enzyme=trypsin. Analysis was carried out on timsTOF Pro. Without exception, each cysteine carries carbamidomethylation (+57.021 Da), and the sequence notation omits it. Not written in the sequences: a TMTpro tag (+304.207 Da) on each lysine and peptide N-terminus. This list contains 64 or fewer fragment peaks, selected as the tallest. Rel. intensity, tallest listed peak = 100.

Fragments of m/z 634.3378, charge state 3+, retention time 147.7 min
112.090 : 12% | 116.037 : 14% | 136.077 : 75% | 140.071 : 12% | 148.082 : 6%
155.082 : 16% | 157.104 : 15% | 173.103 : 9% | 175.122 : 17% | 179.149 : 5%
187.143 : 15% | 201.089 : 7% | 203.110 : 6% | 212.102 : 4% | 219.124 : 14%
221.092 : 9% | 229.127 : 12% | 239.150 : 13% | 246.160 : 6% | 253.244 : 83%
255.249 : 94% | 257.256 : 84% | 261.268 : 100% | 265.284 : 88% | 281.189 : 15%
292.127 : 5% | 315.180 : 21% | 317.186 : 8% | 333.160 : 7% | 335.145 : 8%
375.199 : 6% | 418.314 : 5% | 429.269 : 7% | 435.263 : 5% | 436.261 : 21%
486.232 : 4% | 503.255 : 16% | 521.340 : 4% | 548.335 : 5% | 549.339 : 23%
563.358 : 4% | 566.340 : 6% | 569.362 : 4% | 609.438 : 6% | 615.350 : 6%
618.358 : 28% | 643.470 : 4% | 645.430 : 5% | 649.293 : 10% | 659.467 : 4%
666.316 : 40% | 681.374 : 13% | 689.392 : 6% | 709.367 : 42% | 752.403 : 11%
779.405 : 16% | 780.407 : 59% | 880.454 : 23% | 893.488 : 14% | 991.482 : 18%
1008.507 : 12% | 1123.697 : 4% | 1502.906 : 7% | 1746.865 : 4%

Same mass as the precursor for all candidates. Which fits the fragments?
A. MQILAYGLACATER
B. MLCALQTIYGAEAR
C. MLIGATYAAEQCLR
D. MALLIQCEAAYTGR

B fits best. The b and y ions that match come to 3 for A, 13 for B, 3 for C and 2 for D.

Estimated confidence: firm, 99%
Peaks accounted for: {"y1": 175.122, "y2": 246.160, "y3": 375.199, "y5": 503.255, "y6": 666.316, "y7": 779.405, "y8": 880.454, "y9": 1008.507, "b1": 436.261, "b2": 549.339, "b3": 709.367, "b4": 780.407, "b5": 893.488, "y2-NH3": 229.127, "y5-NH3": 486.232, "y6-NH3": 649.293, "y9-NH3": 991.482, "a2": 521.340, "a3": 681.374, "internal YGA": 292.127, "imm Y": 136.077}